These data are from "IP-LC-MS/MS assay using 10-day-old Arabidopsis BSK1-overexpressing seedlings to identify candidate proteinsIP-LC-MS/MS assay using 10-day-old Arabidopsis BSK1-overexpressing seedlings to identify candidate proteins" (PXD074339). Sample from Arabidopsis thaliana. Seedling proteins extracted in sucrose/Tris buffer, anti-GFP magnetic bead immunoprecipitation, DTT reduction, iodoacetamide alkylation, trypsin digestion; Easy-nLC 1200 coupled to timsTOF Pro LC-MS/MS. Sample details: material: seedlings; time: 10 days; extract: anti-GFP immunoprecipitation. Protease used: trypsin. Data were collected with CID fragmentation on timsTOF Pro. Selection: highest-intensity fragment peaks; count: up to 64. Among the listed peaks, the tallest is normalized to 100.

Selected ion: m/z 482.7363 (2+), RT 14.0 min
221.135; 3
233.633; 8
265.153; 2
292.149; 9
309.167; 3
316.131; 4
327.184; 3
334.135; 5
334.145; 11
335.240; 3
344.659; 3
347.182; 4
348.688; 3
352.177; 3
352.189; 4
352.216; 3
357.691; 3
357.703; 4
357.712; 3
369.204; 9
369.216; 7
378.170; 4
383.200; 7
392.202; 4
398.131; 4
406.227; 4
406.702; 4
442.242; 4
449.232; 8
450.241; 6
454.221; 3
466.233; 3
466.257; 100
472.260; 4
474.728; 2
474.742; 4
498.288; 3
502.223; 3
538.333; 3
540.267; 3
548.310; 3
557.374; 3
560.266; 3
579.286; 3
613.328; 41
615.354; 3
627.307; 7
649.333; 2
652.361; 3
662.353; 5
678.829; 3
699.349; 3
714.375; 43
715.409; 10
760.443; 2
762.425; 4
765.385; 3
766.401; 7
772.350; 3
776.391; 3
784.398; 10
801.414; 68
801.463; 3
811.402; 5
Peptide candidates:
1) YSTFPH(cam)R | 0.75
2) none of these | 0.25
Fragment assignments:
  334.145 b3-18
  348.688 y5-18^2
  352.177 y2-17
  357.691 y5^2
  369.204 y2
  392.202 y6-18^2
  449.232 y3-17
  466.257 y3
  613.328 y4
  714.375 y5
  772.350 b6-18
  801.414 y6